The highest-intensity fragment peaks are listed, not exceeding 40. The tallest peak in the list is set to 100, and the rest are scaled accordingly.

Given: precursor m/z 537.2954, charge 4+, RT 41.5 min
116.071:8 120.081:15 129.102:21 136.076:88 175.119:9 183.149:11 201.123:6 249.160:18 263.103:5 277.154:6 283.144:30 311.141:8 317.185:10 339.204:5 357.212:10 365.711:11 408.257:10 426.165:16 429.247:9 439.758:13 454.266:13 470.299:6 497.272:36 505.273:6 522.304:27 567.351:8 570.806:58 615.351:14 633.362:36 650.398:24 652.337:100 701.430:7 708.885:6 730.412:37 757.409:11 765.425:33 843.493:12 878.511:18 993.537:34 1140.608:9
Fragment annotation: 175.12 [y1] | 522.30 [y4] | 650.40 [y5] | 765.43 [y6] | 878.51 [y7] | 439.76 [y7 2+] | 993.54 [y8] | 497.27 [y8 2+] | 1140.61 [y9] | 570.81 [y9 2+] | 652.34 [y10 2+] | 708.89 [y11 2+] | 757.41 [y12 2+] | 505.27 [y12 3+] | 277.15 [b2] | 633.36 [b5] | 317.19 [b5 2+] | 730.41 [b6] | 365.71 [b6 2+] | 843.49 [b7] | 615.35 [b5-H2O] | 249.16 [a2] | 263.10 [internal FD] | 283.14 [internal YF-CO] | 311.14 [internal YF] | 357.21 [internal KLD] | 426.17 [internal YFD] | 454.27 [internal KLDP] | 470.30 [internal LKLD] | 120.08 [immonium F] | 136.08 [immonium Y]
Best match: YLKLDPIYFDLDKSFIR
Reliability: 99%
Modifications: none
Formula: C104H156N22O27
Calculated monoisotopic mass: 2145.1510 Da
Intensity explained: 89%
Protein's organism: Cellulophaga lytica
Precursor neutral mass: 2145.152 Da
Residues the ladder does not order: Y1-L2, K3-D5, S14-I16

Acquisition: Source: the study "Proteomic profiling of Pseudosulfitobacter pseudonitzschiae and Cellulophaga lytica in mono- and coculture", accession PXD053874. The study covers Cellulophaga lytica and Pseudosulfitobacter pseudonitzschiae. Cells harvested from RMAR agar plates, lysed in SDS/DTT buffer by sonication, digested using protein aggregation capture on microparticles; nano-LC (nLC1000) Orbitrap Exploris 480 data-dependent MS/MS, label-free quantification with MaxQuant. Sample details: material: cells from agar colonies; medium: RMAR agar (1.2% agar). Enzymatic digestion was performed using trypsin. How were the spectra acquired? On Orbitrap Exploris 480, using HCD.